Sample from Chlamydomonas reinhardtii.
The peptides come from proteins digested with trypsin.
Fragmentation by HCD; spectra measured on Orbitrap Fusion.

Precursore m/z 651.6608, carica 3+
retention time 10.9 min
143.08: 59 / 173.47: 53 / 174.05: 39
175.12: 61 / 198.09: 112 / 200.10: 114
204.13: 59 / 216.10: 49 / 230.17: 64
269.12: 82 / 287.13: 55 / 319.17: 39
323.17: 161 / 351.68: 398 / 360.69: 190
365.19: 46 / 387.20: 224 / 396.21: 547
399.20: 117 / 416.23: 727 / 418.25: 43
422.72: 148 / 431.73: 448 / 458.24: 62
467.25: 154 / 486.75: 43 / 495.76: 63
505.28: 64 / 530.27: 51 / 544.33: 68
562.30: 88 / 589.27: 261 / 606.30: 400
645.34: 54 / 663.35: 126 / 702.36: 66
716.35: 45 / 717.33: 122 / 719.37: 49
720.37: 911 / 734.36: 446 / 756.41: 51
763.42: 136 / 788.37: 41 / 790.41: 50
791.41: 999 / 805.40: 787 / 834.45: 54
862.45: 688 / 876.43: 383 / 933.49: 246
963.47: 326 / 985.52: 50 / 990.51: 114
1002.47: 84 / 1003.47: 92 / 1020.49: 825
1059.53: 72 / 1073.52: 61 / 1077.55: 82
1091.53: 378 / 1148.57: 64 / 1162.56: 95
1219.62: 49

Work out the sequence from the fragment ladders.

The precursor appears at m/z 651.6608 with charge 3+; its neutral mass is 1951.961 Da.

The y series is read from the C-terminus and starts from water plus a proton (19.018):
y1 175.12: +156.10 = R
y3 319.17: +144.05 = a gap that may be G + S (this step gives no order)
y4 416.23: +97.06 = P
y5 606.30: +190.07 = W(+3.99)
y6 734.36: +128.06 = Q
y7 805.40: +71.04 = A
y8 876.43: +71.03 = A
y9 963.47: +87.04 = S
y10 1020.49: +57.02 = G
y11 1091.53: +71.04 = A
y12 1162.56: +71.03 = A
Delta (MH+ - last y): 790.41 = a gap of unknown composition

Series: b; read from: N-terminus; start: a proton (1.007):
b2 418.25: +417.24 = a gap that may be G + M, or S + T, after taking off the terminal +229.16 (this step gives no order)
b3 505.28: +87.03 = S
b4 562.30: +57.02 = G
b5 663.35: +101.05 = T
b6 720.37: +57.02 = G
b7 791.41: +71.04 = A
b8 862.45: +71.04 = A
b9 933.49: +71.04 = A
b10 990.51: +57.02 = G
b11 1077.55: +87.04 = S
b12 1148.57: +71.02 = A
b13 1219.62: +71.05 = A

Sequence with mass gaps: <gap 417.24>SGTGAAAGSAAQW[Trp->Kynurenin]P<gap 144.05>R.

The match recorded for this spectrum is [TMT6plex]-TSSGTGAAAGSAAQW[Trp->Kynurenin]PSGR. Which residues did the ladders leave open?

417.24 = [TMT6plex]-TS (calculated 417.243)
144.05 = SG (calculated 144.053)
Total: 1951.955 Da calculated, 1951.961 Da from the precursor.

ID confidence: 0.90
Annotation: 143.08 internal AA | 175.12 y_1 | 198.09 internal GTG-H2O | 200.10 y_4-NH3^2 | 216.10 internal GTG | 230.17 whole tag | 287.13 internal GTGA | 319.17 y_3 | 399.20 y_4-NH3 | 416.23 y_4 | 418.25 b_2 | 505.28 b_3 | 562.30 b_4 | 589.27 y_5-NH3 | 606.30 y_5 | 645.34 b_5-H2O | 663.35 b_5 | 702.36 b_6-H2O | 716.35 y_6-H2O | 717.33 y_6-NH3 | 720.37 b_6 | 734.36 y_6 | 763.42 a_7 | 788.37 y_7-NH3 | 791.41 b_7 | 805.40 y_7 | 834.45 a_8 | 862.45 b_8 | 876.43 y_8 | 933.49 b_9 | 963.47 y_9 | 990.51 b_10 | 1002.47 y_10-H2O | 1003.47 y_10-H2O+i | 1020.49 y_10 | 1059.53 b_11-H2O | 1073.52 y_11-H2O | 1077.55 b_11 | 1091.53 y_11 | 1148.57 b_12 | 1162.56 y_12 | 1219.62 b_13